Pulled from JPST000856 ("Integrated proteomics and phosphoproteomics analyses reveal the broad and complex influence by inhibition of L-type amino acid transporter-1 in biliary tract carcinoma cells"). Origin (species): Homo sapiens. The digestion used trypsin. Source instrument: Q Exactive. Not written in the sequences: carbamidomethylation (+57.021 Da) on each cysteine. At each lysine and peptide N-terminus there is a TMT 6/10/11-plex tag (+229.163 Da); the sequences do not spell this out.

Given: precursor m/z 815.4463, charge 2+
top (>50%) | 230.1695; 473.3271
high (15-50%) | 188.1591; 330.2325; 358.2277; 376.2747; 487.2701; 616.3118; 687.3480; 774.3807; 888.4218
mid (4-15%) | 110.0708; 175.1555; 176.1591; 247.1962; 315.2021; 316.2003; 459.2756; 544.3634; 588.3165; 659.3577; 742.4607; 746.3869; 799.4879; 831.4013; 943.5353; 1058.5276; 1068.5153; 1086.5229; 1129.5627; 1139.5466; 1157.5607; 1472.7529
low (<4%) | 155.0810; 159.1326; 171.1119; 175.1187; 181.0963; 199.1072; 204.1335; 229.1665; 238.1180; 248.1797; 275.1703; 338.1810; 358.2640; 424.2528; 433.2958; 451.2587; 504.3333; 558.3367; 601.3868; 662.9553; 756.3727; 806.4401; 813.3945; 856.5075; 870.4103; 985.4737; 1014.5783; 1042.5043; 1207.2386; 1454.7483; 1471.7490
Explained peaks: 376.2747 y1; 473.3271 y2; 544.3634 y3; 742.4607 y5; 799.4879 y6; 856.5075 y7; 943.5353 y8; 1014.5783 y9; 358.2277 b1; 487.2701 b2; 616.3118 b3; 687.3480 b4; 774.3807 b5; 831.4013 b6; 888.4218 b7; 985.4737 b8; 1086.5229 b9; 1157.5607 b10; 358.2640 y1-H2O; 756.3727 b5-H2O; 813.3945 b6-H2O; 870.4103 b7-H2O; 1068.5153 b9-H2O; 1139.5466 b10-H2O; 330.2325 a1; 459.2756 a2; 588.3165 a3; 659.3577 a4; 746.3869 a5; 1058.5276 a9; 1129.5627 a10; 806.4401 prec-H2O^2; 155.0810 int GP; 171.1119 int PT-CO; 181.0963 int PT-H2O; 199.1072 int PT; 230.1695 intact tag
Candidates, best first: {"QEEASGGPTAPK": "99%"}
Elemental formula: C64[13C]8H118N16[15N]2O24
Calculated mass: 1628.8775 Da
Error: +0.3 ppm
Explained intensity: 81%
Species: Homo sapiens